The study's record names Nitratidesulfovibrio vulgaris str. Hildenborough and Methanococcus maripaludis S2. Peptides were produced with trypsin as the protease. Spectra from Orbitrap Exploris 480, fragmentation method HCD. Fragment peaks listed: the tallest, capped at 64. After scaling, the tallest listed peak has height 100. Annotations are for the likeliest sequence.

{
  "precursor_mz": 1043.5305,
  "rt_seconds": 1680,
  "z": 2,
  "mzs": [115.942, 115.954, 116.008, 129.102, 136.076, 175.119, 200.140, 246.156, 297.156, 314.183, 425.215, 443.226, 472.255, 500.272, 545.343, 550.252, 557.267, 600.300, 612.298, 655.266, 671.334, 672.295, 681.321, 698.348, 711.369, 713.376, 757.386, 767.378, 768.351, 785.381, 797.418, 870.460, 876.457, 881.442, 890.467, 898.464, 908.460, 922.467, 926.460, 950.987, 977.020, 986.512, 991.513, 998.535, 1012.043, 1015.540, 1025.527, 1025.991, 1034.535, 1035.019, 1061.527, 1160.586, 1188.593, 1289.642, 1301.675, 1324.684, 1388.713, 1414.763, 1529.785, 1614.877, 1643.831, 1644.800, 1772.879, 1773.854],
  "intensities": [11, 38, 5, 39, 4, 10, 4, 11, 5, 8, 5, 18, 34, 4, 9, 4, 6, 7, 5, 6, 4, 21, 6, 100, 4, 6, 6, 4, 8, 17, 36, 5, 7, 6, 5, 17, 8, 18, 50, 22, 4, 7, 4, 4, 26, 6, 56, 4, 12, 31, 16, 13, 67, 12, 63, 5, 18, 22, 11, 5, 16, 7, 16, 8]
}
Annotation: 175.119 y1, 246.156 y2, 472.255 y4, 698.348 y6, 797.418 y7, 926.460 y8, 1025.527 y9, 1188.593 y10, 1301.675 y11, 1414.763 y12, 1529.785 y13, 1643.831 y14, 1772.879 y15, 950.987 y16^2, 986.512 y17^2, 314.183 b3, 443.226 b4, 557.267 b5, 672.295 b6, 785.381 b7, 898.464 b8, 1061.527 b9, 1160.586 b10, 1289.642 b11, 1388.713 b12, 681.321 y6-NH3, 297.156 b3-NH3, 425.215 b4-H2O, 655.266 b6-NH3, 768.351 b7-NH3, 881.442 b8-NH3, 757.386 a7, 1035.019 precursor-NH3^2, 200.140 internal AK, 136.076 immonium Y
Call: NAKENDILYVEVPEPEAR
Chance of being right: 0.99
Other candidates: none in contention
Modified residues: none; Formula: C91H144N24O32; Theoretical neutral mass: 2085.0378 Da; Precursor mass error: +4.1 ppm; Explained intensity: 74%; Bonds covered: 15 of 17; Source protein: Probable translation initiation factor IF-2 (infB, Q6M0I6); Order taken from the database: P13-E14, P15-E16